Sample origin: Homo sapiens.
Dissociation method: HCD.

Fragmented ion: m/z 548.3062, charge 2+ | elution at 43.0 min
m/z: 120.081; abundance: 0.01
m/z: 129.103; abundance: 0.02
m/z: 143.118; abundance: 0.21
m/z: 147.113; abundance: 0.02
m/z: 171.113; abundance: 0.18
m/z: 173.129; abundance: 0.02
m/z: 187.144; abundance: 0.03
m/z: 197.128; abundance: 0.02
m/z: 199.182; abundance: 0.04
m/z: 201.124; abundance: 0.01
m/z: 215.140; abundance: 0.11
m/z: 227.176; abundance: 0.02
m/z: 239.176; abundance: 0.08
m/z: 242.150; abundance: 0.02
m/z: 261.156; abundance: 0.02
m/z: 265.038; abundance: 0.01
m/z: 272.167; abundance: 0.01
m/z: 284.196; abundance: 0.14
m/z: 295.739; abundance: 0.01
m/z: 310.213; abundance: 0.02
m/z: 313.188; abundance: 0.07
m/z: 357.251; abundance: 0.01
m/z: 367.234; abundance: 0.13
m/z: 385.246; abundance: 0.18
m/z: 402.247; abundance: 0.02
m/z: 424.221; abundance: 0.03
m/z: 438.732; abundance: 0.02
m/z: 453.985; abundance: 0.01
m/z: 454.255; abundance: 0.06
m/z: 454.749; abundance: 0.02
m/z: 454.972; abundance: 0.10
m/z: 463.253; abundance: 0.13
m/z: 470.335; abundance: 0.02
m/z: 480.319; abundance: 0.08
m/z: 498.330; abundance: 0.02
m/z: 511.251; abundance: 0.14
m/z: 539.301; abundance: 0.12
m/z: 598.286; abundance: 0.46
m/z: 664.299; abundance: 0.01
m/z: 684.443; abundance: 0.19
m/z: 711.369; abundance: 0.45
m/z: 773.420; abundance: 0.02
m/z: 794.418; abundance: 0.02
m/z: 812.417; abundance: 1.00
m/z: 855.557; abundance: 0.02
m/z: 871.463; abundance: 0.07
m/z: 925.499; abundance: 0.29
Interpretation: GLITLSSYNK
Estimated confidence: almost certain, 99%
Modifications: none
Molecular formula: C49H82N12O16
Precursor error: +0.6 ppm
Bonds covered: 8 of 9
From protein: Sodium- and chloride-dependent glycine transporter 2 (SLC6A5, Q9Y345)
Position in protein: 484-493
Species: Homo sapiens
Peaks accounted for: 129.103 is y1-H2O, 143.118 is a2, 147.113 is y1, 171.113 is b2, 173.129 is int. LS-CO, 187.144 is int. IT-CO, 197.128 is int. IT-H2O, 199.182 is int. LI-CO, 201.124 is int. LS, 215.140 is int. IT, 227.176 is int. LI, 261.156 is y2, 284.196 is b3, 357.251 is a4, 367.234 is b4-H2O, 385.246 is b4, 424.221 is y3, 463.253 is y8++, 470.335 is a5, 480.319 is b5-H2O, 498.330 is b5, 511.251 is y4, 539.301 is precursor-H2O++, 598.286 is y5, 711.369 is y6, 812.417 is y7, 925.499 is y8